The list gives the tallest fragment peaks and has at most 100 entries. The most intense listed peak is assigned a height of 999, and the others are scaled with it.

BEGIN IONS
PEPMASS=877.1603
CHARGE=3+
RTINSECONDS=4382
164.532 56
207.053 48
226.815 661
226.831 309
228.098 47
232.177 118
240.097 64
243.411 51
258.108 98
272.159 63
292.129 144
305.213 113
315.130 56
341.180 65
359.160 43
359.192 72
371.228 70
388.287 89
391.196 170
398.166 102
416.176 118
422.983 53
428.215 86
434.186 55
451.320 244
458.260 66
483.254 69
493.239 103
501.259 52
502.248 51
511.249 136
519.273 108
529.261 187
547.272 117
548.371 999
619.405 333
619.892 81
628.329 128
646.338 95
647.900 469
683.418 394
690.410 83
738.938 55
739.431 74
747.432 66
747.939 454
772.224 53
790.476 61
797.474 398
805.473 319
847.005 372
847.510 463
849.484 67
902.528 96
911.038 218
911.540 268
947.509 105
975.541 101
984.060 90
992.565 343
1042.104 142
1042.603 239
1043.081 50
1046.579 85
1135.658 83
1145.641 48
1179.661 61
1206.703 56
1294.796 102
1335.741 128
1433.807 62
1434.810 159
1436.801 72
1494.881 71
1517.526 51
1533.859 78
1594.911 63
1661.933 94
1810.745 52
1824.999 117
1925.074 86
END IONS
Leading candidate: TSSTGLVYQVVEAGK[TMTpro]GEAPK[TMTpro]
Certainty: 99%
Also possible: none in contention
Calculated mass: 2628.4620 Da | Error: -1.1 ppm | Backbone bonds with an ion: 13 of 19 | Neutral mass: 2628.459 Da | Order not fixed by the main ion series: T1-G5, G14-K15, G16-E17
What each peak is: {"b3-H2O": 258.108, "internal TGL": 272.159, "internal YQ": 292.129, "intact tag": 305.213, "b4-H2O": 359.160, "internal STGL": 359.192, "internal TGLV": 371.228, "internal VYQ": 391.196, "b5-H2O": 416.176, "b5": 434.186, "y1": 451.320, "a6": 519.273, "b6-H2O": 529.261, "b6": 547.272, "y2": 548.371, "y3": 619.405, "b7-H2O": 628.329, "b7": 646.338, "y7++": 647.900, "y8++": 683.418, "internal EAGK[TMTpro]": 690.410, "y9-H2O++": 738.938, "y9-NH3++": 739.431, "y9++": 747.939, "y10++": 797.474, "y5": 805.473, "y11++": 847.005, "y11++ iso1": 847.510, "y12-NH3++": 902.528, "y12++": 911.038, "y12++ iso1": 911.540, "y13-NH3++": 984.060, "y13++": 992.565, "y14++": 1042.104, "y14++ iso1": 1042.603, "y7": 1294.796, "y9": 1494.881, "b15": 1824.999}

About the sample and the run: Peptides were generated by digestion with trypsin. The peptides were measured on Orbitrap Fusion Lumos.